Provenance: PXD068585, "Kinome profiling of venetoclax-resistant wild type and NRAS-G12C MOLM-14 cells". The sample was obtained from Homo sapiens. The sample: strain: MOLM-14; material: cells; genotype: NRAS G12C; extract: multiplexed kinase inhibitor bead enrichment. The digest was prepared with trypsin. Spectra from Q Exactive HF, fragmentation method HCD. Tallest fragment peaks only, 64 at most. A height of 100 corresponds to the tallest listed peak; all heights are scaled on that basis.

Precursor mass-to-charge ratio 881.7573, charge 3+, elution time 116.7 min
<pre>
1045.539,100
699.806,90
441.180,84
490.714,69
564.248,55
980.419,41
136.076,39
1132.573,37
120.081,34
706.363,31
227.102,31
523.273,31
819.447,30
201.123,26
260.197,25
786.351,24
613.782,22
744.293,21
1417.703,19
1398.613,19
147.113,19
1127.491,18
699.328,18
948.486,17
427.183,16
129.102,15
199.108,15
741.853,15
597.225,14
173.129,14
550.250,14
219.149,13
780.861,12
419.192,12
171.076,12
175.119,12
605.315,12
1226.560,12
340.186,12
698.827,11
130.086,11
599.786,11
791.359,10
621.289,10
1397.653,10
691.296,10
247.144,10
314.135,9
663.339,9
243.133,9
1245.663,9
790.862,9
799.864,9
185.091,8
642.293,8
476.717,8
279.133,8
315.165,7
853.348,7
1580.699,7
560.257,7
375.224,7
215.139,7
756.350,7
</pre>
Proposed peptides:
- [Acetyl]-DTSNHFHVFVGDLSPEITTEDIK (0.35)
Ions assigned: Imm-F 120.081 | y1-H2O 129.102 | y1-NH3 130.086 | y1 147.113 | internal-LS-CO 173.129 | internal-SP 185.091 | internal-PE-CO 199.108 | internal-LS 201.123 | internal-IT 215.139 | internal-VF-CO 219.149 | internal-PE 227.102 | internal-EI 243.133 | internal-VF 247.144 | y2 260.197 | internal-SPE 314.135 | internal-PEI 340.186 | y3 375.224 | internal-FVGD 419.192 | b7 2+ 441.180 | b8 2+ 490.714 | y9 2+ 523.273 | b9 2+ 564.248 | b5 597.225 | y5 605.315 | b10 2+ 613.782 | b11 2+ 642.293 | b12-NH3 2+ 691.296 | b12 2+ 699.806 | y6 706.363 | b6 744.293 | b13 2+ 756.350 | b14-H2O 2+ 790.862 | b14-NH3 2+ 791.359 | b14 2+ 799.864 | y7 819.447 | y8 948.486 | b8 980.419 | y9 1045.539 | b9 1127.491 | y10 1132.573 | b10 1226.560 | y11 1245.663 | b12 1398.613 | y13 1417.703 | b14-H2O 1580.699